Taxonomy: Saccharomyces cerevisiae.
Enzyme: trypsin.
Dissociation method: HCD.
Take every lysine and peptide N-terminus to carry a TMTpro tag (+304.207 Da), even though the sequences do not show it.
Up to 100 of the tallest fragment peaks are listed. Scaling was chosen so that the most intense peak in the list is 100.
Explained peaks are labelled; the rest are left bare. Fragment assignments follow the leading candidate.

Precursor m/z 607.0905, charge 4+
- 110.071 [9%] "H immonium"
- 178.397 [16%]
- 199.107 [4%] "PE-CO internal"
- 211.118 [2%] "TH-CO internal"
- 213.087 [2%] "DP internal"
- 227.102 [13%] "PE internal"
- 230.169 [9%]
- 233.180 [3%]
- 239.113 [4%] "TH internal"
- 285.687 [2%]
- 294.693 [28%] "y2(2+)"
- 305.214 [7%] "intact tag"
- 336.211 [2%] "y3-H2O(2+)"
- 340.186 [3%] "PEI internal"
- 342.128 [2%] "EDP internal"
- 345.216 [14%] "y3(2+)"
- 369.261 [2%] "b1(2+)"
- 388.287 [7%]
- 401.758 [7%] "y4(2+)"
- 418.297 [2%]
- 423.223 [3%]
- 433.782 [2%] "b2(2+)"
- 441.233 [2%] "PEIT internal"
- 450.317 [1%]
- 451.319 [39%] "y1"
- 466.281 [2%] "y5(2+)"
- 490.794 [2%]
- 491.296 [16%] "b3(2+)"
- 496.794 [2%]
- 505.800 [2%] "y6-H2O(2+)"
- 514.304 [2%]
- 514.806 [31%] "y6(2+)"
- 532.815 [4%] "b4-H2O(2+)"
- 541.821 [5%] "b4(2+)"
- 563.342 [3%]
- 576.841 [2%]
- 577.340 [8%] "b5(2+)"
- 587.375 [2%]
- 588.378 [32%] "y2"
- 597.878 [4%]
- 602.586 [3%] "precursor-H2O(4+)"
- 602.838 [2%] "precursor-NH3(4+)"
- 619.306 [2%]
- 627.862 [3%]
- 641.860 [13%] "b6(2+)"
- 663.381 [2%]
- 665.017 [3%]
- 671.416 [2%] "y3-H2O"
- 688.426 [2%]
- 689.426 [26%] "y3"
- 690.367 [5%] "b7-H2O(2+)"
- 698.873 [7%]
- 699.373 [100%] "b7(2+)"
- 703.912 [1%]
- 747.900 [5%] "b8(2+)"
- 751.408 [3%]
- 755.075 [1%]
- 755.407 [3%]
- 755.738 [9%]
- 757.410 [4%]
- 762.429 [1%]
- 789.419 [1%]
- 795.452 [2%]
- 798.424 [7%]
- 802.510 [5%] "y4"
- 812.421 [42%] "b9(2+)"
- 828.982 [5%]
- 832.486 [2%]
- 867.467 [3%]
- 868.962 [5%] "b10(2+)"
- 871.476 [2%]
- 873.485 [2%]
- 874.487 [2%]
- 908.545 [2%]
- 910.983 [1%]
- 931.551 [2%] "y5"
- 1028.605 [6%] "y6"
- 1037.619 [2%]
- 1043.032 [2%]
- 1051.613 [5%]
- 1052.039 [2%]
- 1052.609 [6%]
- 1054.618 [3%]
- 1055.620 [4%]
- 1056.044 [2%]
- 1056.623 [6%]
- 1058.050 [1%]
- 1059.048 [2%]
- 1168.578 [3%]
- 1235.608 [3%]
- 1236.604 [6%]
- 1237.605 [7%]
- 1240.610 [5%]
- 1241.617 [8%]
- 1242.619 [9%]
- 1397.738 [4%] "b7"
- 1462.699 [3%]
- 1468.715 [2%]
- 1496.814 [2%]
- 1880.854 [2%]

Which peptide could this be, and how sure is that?
KEDTAEDPEITHK [very high, 99%]

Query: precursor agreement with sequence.
The deviation from the calculated m/z of 607.0902 is +0.4 ppm.

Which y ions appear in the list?
y1, y2, y3, y4, y5 and y6.